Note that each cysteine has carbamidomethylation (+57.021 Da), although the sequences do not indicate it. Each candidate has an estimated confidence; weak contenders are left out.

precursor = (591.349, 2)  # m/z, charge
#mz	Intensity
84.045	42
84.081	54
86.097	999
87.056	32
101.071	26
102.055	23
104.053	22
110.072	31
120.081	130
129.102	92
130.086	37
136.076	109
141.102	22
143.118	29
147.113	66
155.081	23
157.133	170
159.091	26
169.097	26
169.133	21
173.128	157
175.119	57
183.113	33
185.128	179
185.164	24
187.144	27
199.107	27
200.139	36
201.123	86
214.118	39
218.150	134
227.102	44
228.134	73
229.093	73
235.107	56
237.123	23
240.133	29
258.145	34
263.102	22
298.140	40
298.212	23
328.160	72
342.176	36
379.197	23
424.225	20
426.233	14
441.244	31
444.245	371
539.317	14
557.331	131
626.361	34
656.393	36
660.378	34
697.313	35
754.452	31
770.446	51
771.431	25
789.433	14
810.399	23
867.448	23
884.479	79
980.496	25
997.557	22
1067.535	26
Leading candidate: LAINNVLPEAK
Reliability: confident, 99%
Monoisotopic mass: 1180.6816 Da; Backbone bonds with an ion: 8 of 10; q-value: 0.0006; Source protein: Uncharacterized protein (PANT1444_LOCUS2509, A0A7S0HBH7); Peptide ends: one end was not made by the enzyme
Ions assigned:
84.045,immonium E-H2O
84.081,immonium K-NH3
86.097,immonium L/I
87.056,immonium N
102.055,immonium E
129.102,y1-H2O
130.086,y1-NH3
147.113,y1
157.133,a2
185.128,b2
199.107,internal PE-CO
200.139,y2-H2O
201.123,y2-NH3
214.118,internal NV
218.150,y2
227.102,internal PE
228.134,internal IN
229.093,internal NN
298.140,internal PEA
298.212,b3
328.160,internal NNV
342.176,internal INN
426.233,y4-H2O
441.244,internal INNV
444.245,y4
539.317,y5-H2O
557.331,y5
656.393,y6
770.446,y7
867.448,y8-NH3
884.479,y8
997.557,y9

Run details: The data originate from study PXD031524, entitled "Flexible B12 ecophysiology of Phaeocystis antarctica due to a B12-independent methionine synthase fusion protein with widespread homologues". The sample material stems from Phaeocystis antarctica. The study examines how the Antarctic haptophyte Phaeocystis antarctica responds to a matrix of iron and vitamin B12 conditions, testing whether it requires B12. Cultures were analysed by label-free shotgun proteomics with proteogenomics, which detected a B12-independent methionine synthase fusion protein (MetE-fusion). Proteins were cut into peptides with trypsin. Instrument: Q Exactive.